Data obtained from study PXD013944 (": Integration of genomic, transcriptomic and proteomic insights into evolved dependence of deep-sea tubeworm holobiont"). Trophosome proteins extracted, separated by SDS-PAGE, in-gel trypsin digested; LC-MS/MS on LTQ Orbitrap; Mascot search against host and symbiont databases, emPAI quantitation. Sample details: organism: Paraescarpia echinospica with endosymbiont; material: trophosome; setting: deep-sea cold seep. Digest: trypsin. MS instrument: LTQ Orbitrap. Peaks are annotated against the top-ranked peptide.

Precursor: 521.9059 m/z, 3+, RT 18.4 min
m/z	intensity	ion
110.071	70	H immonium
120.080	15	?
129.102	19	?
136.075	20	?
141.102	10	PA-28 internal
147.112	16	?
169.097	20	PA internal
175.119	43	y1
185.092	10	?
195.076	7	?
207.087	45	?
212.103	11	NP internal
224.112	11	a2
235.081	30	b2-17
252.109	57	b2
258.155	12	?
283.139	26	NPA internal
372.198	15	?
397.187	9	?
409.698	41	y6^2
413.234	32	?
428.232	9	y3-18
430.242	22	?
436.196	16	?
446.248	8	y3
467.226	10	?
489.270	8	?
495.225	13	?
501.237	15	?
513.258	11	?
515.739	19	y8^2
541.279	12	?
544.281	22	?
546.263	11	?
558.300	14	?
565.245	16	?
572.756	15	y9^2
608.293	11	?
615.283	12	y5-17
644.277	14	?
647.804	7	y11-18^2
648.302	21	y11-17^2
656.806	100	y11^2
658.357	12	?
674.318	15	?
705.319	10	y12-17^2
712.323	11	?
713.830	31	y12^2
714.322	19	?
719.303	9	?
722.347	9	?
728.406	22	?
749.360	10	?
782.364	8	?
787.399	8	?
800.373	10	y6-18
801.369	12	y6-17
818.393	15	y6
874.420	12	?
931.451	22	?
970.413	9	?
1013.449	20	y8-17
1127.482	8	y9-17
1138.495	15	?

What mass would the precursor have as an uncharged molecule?
Evaluating 3 × (m/z − 1.00728) gives 1562.696 Da.

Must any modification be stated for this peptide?
None.

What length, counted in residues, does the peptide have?
Residues: 13.

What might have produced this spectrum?
1) HNPANPDWADRDR: 99%

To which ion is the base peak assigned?
m/z 656.806 is due to y11^2, that is, the last 11 residues (PANPDWADRDR), charge 2+.